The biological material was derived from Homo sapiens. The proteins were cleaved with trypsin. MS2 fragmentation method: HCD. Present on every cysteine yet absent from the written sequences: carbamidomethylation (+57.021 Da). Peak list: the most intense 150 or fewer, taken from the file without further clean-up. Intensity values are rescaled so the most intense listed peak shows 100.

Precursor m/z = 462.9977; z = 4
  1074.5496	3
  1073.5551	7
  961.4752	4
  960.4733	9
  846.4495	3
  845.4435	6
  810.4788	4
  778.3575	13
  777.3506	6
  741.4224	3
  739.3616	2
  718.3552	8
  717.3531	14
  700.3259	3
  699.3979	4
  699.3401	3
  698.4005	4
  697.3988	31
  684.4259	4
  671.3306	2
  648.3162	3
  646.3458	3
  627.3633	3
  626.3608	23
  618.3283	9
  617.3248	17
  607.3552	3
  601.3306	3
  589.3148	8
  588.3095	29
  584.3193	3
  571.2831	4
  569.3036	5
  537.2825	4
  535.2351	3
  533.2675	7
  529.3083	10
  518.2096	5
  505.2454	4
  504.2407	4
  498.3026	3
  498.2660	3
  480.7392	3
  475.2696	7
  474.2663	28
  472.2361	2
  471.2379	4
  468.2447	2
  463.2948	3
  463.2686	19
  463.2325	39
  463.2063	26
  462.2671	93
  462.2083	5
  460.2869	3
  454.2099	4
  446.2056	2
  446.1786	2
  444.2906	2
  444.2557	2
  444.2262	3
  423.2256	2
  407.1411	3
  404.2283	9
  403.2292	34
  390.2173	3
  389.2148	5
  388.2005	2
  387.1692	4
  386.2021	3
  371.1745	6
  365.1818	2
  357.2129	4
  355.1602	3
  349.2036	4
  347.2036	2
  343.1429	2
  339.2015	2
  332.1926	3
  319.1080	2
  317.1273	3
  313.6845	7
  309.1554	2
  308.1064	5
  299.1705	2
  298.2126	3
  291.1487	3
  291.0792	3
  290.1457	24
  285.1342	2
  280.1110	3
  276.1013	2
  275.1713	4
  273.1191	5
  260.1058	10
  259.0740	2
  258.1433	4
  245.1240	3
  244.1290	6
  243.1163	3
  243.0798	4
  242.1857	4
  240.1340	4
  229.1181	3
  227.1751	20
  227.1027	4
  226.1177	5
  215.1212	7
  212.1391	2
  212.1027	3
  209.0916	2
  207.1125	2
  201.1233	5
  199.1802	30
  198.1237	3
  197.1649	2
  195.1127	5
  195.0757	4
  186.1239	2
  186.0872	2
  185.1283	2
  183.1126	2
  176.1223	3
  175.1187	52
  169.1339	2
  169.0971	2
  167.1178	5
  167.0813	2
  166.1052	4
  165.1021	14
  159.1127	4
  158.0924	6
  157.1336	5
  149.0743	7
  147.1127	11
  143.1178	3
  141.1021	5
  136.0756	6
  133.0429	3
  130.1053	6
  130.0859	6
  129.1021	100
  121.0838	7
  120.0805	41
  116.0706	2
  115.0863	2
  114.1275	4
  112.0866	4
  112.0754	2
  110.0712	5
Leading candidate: KMQM(ox)LKLDKENAIDR (medium) or KM(ox)QMLKLDKENAIDR (very low) or KM(ox)QMLKLDKENALDR (very low)
Marked peaks, assuming the first:
  175.1187 y(1)
  290.1457 y(2)
  403.2292 y(3)
  474.2663 y(4)
  588.3095 y(5)
  717.3531 y(6)
  845.4435 y(7)
  423.2256 y(7)^2
  960.4733 y(8)
  480.7392 y(8)^2
  1073.5551 y(9)
  537.2825 y(9)^2
  601.3306 y(10)^2
  388.2005 b(3)
  535.2351 b(4)
  648.3162 b(5)
  158.0924 y(1)-NH3
  273.1191 y(2)-NH3
  386.2021 y(3)-NH3
  571.2831 y(5)-NH3
  699.3401 y(6)-H2O
  700.3259 y(6)-NH3
  243.1163 b(2)-NH3
  371.1745 b(3)-NH3
  471.2379 b(4)-CH4SO
  518.2096 b(4)-NH3
  584.3193 b(5)-CH4SO
  299.1705 int(NAI)
  357.2129 int(KLD)
  407.1411 int(MQM(ox))
  112.0866 immonium R-NH3
  176.1223 y(1)+i
  291.1487 y(2)+i
  475.2696 y(4)+i
  589.3148 y(5)+i
  718.3552 y(6)+i
  846.4495 y(7)+i
  961.4752 y(8)+i
  1074.5496 y(9)+i